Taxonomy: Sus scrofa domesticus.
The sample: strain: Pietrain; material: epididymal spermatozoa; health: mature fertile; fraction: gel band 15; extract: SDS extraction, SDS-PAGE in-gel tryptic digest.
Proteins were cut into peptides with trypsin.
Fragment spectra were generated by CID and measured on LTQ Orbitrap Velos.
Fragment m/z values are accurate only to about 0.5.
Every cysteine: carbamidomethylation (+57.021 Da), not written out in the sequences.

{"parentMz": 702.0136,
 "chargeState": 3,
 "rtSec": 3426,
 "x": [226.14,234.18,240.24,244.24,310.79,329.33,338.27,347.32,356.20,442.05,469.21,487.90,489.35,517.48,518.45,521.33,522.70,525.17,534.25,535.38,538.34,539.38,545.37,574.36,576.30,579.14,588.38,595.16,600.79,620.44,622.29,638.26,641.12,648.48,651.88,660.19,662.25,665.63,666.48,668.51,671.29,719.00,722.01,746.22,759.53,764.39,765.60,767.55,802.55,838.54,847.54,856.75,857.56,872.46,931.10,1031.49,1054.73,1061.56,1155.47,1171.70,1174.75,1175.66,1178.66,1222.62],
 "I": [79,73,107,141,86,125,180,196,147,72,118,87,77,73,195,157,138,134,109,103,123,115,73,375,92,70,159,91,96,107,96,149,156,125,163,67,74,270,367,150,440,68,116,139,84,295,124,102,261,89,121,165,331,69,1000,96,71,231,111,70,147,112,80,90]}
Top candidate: NRYSGWPAEIQVEGCIPK
Chance of being right: 99%
Modified residues: only the fixed ones
Intensity explained: 37%
Peak annotations: 226.14 (y2-H2O), 244.24 (y2), 517.48 (y4), 521.33 (b4), 574.36 (y5), 622.29 (y11^2), 651.88 (b11^2), 671.29 (y12^2), 764.39 (b6), 802.55 (y7), 931.10 (b16^2), 1061.56 (b9), 1174.75 (b10), 1175.66 (b10 iso1)